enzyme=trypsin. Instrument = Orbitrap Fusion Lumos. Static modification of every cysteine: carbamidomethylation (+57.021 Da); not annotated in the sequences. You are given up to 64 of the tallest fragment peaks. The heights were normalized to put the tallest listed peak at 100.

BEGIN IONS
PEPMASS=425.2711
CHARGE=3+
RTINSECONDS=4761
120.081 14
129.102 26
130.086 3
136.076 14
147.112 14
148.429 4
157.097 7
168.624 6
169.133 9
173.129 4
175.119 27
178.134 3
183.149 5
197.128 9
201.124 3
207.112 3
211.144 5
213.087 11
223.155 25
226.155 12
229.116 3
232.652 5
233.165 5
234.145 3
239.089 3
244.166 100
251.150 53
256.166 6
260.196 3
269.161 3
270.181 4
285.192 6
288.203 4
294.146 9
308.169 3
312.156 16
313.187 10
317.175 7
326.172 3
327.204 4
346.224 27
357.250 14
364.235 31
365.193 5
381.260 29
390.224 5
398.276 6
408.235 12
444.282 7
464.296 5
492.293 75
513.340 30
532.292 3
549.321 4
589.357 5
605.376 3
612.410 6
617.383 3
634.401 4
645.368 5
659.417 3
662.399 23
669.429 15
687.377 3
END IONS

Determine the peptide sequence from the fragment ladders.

The precursor's neutral mass is 1272.791 Da, given m/z 425.2711 and charge 3+.

y series, C-terminal end first, starting from the mass of water plus a proton (19.018):
y1 147.112: +128.094 = K
y2 244.166: +97.054 = P
y3 357.250: +113.084 = L/I
y 513.340: +156.090 = a gap that could be R, or G + V
y 612.410: +99.070 = V
y 669.429: +57.019 = G
Final y -> MH+: 604.37 = a gap (residues unknown)

The b series is read from the N-terminus and starts from a proton (1.007):
b2 251.150: +250.143 = a gap that could be H + L/I
b3 364.235: +113.085 = L/I
b4 492.293: +128.058 = Q
b5 605.376: +113.083 = L/I
b6 662.399: +57.023 = G

Together the steps give [250.143]LQLGV[156.090]LPK, with each open stretch written as its mass. L stands for leucine or isoleucine, which have the same mass.

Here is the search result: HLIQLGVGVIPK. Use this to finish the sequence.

The gap of 250.143 is HL, calculated 250.143.
The gap of 156.090 is GV, calculated 156.090.
Total: 1272.792 Da calculated, 1272.791 Da from the precursor.

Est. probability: 99%
Explained peaks:
244.17  y2
492.29  b4
251.15  b2
364.24  b3
513.34  y5
346.22  b3-18
129.10  y1-18
223.16  a2
662.40  b6
669.43  y7
147.11  y1
357.25  y3
226.16  y2-18
313.19  internal GVGV
157.10  internal GV
612.41  y6
256.17  internal VGV
183.15  internal IP-28
211.14  internal IP
464.30  a4
645.37  b6-17
327.20  internal LGVG
270.18  internal LGV
634.40  a6
130.09  y1-17
605.38  b5